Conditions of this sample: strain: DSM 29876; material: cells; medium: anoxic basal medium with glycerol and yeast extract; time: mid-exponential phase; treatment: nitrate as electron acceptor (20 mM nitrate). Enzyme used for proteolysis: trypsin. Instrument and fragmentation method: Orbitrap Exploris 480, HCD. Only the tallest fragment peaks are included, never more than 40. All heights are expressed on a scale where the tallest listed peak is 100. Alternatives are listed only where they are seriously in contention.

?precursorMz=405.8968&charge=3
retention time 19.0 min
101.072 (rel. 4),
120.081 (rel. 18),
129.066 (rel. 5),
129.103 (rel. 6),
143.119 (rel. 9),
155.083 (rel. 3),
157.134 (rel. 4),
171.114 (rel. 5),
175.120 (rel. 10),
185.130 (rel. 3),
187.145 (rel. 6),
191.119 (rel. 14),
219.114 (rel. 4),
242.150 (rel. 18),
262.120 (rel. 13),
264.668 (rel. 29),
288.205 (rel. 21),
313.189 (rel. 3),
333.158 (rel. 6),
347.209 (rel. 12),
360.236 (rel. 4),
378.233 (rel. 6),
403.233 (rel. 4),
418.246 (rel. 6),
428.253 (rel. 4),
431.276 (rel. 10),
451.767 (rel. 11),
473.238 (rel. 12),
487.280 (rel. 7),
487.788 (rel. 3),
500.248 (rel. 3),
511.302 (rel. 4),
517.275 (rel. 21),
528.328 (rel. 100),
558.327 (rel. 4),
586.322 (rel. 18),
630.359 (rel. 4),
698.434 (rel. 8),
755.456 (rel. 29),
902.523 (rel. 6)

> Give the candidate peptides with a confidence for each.
1. SAKADILNDIR (confidence 99%)

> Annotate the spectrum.
288.21 y(2)
517.28 y(4)
586.32 b(6)
473.24 b(5)
175.12 y(1)
428.25 int KADI
403.23 y(3)
558.33 a(6)
630.36 y(5)
500.25 y(4)-NH3
Another precursor seems to contribute: AGLAFGGIPAGKR (3+), giving b(2) 129.07, b(3) 242.15, b(4) 313.19, y(3) 360.24, y(4) 431.28, y(5) 528.33, y(7) 698.43, y(8) 755.46, y(9) 902.52